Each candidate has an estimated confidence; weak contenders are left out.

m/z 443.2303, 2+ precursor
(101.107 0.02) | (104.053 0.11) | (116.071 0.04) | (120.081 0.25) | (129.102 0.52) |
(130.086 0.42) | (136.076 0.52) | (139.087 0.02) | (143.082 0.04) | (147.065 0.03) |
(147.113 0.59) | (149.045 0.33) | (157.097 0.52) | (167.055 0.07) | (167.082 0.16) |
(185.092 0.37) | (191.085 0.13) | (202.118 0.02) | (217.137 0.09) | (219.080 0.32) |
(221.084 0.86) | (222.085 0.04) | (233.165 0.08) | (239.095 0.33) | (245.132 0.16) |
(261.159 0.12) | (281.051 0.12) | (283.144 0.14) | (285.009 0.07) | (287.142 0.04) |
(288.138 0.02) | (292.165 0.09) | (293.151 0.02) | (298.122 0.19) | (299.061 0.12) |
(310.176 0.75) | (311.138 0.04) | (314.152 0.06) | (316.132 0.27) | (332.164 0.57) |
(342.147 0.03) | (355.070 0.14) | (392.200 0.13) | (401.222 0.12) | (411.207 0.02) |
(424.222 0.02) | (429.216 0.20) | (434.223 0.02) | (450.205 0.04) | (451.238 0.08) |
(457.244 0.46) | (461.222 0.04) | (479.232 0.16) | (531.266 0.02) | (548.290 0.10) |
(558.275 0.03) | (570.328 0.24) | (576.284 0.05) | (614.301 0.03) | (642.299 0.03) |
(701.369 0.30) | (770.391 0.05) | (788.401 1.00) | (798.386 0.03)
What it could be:
  PSMLFYK - 0.99
Modifications: none; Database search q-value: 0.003; From protein: Protein DIA2 (DIA2, Q08496); Protein positions: 541-547; Organism: Saccharomyces cerevisiae; Observed mass: 884.446 Da
Explained peaks: 101.107 = Imm-K; 104.053 = Imm-M; 120.081 = Imm-F; 129.102 = y1-H2O; 130.086 = y1-NH3; 136.076 = Imm-Y; 147.113 = y1; 157.097 = a2; 167.082 = b2-H2O; 185.092 = b2; 191.085 = int(SM-CO); 217.137 = int(ML-CO); 219.080 = int(SM); 233.165 = int(LF-CO); 245.132 = int(ML); 261.159 = int(LF); 283.144 = int(FY-CO); 288.138 = a3; 292.165 = y2-H2O; 293.151 = y2-NH3; 298.122 = b3-H2O; 310.176 = y2; 311.138 = int(FY); 314.152 = int(SML-H2O); 316.132 = b3; 332.164 = int(SML); 392.200 = int(MLF); 401.222 = a4; 411.207 = b4-H2O; 424.222 = int(LFY); 429.216 = b4; 434.223 = precursor-H2O++; 457.244 = y3; 479.232 = int(SMLF); 548.290 = a5; 558.275 = b5-H2O; 570.328 = y4; 576.284 = b5; 701.369 = y5; 770.391 = y6-H2O; 788.401 = y6

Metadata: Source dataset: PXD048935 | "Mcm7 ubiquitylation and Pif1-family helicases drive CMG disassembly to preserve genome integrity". Sample species: Saccharomyces cerevisiae. Recorded for this sample: strain: W303 background; material: cell extract immunoprecipitate; time: mid S-phase; extract: IgG immunoprecipitation, gel lane cut into 40 slices. enzyme=trypsin. For these measurements the instrument was Orbitrap Exploris 480.